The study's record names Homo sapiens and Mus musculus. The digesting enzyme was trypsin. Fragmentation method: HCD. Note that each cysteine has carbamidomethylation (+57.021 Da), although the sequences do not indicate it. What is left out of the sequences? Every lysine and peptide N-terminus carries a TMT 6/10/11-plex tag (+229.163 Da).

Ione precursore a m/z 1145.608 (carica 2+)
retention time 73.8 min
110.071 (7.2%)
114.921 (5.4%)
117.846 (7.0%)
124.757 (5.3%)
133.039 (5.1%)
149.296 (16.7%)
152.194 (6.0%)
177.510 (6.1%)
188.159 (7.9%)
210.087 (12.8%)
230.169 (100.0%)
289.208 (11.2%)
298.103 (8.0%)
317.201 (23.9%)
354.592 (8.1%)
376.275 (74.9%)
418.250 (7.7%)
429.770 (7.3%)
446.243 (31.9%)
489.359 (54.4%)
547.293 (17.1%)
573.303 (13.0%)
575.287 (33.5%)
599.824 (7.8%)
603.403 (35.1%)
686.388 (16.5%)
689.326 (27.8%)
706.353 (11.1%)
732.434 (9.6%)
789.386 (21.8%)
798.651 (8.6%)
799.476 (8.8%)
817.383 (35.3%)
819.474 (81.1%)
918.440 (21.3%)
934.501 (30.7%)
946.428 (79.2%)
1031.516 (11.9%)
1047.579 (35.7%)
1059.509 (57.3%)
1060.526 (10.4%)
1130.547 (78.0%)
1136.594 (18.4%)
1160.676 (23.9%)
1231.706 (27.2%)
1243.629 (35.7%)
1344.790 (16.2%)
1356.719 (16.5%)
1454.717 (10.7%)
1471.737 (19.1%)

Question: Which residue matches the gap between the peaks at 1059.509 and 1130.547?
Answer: With a residue mass of 71.037, alanine (A) matches the gap of 71.038.

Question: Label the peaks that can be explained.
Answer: 230.169 tag ion | 289.208 a_1 | 317.201 b_1 | 376.275 y_1 | 418.250 a_2 | 446.243 b_2 | 489.359 y_2 | 547.293 a_3 | 575.287 b_3 | 603.403 y_3 | 689.326 b_4 | 732.434 y_4 | 789.386 a_5 | 817.383 b_5 | 819.474 y_5 | 934.501 y_6 | 946.428 b_6 | 1031.516 a_7 | 1047.579 y_7 | 1059.509 b_7 | 1130.547 b_8 | 1136.594 parent-18(2+) | 1160.676 y_8 | 1231.706 y_9 | 1243.629 b_9 | 1344.790 y_10 | 1356.719 b_10 | 1454.717 b_11-17 | 1471.737 b_11

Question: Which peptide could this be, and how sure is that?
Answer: SEENQELAILDSENLK
ID confidence: 0.99
Other candidates: none

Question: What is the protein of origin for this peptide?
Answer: LEK1 (Cenpf, Q155P7, Mus musculus), residues 2166 to 2181 (not unique: other genes encoding it, 1).

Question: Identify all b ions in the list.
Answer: b1, b2, b3, b4, b5, b6, b7, b8, b9, b10 and b11.

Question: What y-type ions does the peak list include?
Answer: y1, y2, y3, y4, y5, y6, y7, y8, y9 and y10.